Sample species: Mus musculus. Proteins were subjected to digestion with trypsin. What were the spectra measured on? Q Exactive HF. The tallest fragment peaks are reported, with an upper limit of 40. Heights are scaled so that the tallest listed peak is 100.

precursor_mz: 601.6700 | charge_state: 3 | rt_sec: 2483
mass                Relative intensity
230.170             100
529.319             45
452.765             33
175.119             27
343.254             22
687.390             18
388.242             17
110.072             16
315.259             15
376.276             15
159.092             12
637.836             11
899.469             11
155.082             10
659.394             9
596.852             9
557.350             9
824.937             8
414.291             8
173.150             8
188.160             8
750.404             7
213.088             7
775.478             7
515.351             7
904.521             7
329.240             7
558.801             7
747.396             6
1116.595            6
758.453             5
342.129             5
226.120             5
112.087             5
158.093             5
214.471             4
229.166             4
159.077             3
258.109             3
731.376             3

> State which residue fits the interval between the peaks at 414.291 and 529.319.
Gap of 115.028 observed, consistent with residue mass 115.027 for aspartate (D).

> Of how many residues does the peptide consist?
It contains 12 residues.

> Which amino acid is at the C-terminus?
Arginine (R).

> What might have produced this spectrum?
  (+229.16)-IADASPDEGWK(+229.16)R [99%]

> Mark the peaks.
mz,ion
112.09,R-NH3 immonium
158.09,y1-NH3
159.08,int. AS
159.09,W immonium
175.12,y1
213.09,int. PD
230.17,whole tag
258.11,int. ADA
315.26,a1
342.13,int. PDE
343.25,b1
388.24,y4++
414.29,b2
452.77,y5++
515.35,y2-NH3
529.32,b3
558.80,y7++
637.84,y9++
659.39,a5
687.39,b5
758.45,y4-NH3
775.48,y4
899.47,b7
904.52,y5
1116.60,y7

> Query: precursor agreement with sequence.
Taking 601.6649 as the calculated m/z, the error equals +8.5 ppm.

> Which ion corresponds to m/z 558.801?
At m/z 558.801 the ion is y7++, which denotes the last 7 residues (PDEGWKR), charge 2+.

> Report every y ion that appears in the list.
y1, y4, y5, y7 and y9.

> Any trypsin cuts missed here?
No cut occurred after K11, so the count is 1.